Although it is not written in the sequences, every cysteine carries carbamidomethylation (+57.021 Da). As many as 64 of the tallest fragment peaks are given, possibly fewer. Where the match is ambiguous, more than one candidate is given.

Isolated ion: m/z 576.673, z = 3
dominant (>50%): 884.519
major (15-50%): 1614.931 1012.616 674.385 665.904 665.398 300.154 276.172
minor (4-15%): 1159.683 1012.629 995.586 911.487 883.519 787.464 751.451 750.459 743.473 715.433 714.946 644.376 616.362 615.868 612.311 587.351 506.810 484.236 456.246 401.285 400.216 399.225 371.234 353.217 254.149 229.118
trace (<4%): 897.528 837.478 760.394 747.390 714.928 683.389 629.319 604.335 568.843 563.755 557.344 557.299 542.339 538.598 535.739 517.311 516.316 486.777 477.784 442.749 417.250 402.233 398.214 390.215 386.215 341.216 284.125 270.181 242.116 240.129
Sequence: LDAVVAFKPLSADIIR
P(correct): 99%
Also possible: none found
Modified residues: none
Formula: C80H134N20O22
Calculated mass: 1726.9982 Da
Intensity explained: 66%
Bond coverage: 13 of 15
From protein: ATP-dependent clp protease ATP-binding subunit ClpA (clpA, A0A0H3C9D6)
Measured neutral mass: 1726.997 Da
Order not fixed by the main ion series: I14-R16
Fragment matches: 401.29 [y3], 516.32 [y4], 587.35 [y5], 674.39 [y6], 787.46 [y7], 884.52 [y8], 1012.62 [y9], 506.81 [y9 2+], 1159.68 [y10], 615.87 [y11 2+], 665.40 [y12 2+], 714.93 [y13 2+], 750.46 [y14 2+], 1614.93 [y15], 229.12 [b2], 300.15 [b3], 399.23 [b4], 995.59 [y9-NH3], 270.18 [internal AVV], 276.17 [internal FK], 341.22 [internal AVVA], 417.25 [internal VVAF], 665.90 [y12 2+ M+1], 715.43 [y13 2+ M+1]

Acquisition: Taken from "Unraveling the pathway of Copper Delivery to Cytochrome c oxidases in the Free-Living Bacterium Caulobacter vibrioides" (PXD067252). The biological material was derived from Caulobacter vibrioides NA1000. Enzyme: trypsin. Data acquired on timsTOF Pro.